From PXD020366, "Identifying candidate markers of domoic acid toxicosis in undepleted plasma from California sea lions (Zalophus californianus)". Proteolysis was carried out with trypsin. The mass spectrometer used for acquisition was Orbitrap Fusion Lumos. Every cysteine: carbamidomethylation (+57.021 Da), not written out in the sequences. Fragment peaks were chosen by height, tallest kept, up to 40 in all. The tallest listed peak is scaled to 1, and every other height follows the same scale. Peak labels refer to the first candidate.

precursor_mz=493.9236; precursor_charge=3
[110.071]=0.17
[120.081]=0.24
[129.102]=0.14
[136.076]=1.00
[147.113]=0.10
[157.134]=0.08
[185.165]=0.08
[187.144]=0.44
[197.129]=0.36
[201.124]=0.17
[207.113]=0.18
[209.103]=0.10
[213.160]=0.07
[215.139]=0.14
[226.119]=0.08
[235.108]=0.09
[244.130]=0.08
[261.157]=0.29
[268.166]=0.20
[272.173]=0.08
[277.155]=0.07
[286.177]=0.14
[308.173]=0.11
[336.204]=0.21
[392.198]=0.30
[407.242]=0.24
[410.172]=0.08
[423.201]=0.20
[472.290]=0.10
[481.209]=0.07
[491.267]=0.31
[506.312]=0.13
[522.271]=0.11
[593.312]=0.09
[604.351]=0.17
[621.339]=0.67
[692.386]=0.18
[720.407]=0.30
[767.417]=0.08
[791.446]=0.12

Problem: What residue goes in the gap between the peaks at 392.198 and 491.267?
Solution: A residue mass of 99.068, that of valine (V), matches the observed gap of 99.069.

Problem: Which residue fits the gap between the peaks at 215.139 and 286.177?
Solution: The two peaks differ by 71.038; this matches alanine (A), residue mass 71.037.

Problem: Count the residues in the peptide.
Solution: 12 residues.

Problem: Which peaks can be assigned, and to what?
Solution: 147.113: y1 +K, 261.157: y2 +N, 392.198: y3 +M, 491.267: y4 +V, 604.351: y5 +L, 767.417: y6 +Y, 215.139: b2 +TI, 286.177: b3 +A, 129.102: y1-H2O, 244.130: y2-NH3, 197.129: b2-H2O, 268.166: b3-H2O, 187.144: a2, 185.165: internal-LV-CO, 207.113: internal-AY-CO, 213.160: internal-LV, 235.108: internal-AY, 277.155: internal-YL, 136.076: imm Y

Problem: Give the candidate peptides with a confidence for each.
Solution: TIAYYTYLVMNK (99%)

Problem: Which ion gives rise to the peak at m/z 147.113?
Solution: mz=147.113; ion=y1; description=the last residue (K), charge 1+

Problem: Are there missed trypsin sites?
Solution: None present.

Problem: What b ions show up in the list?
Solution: b2 and b3.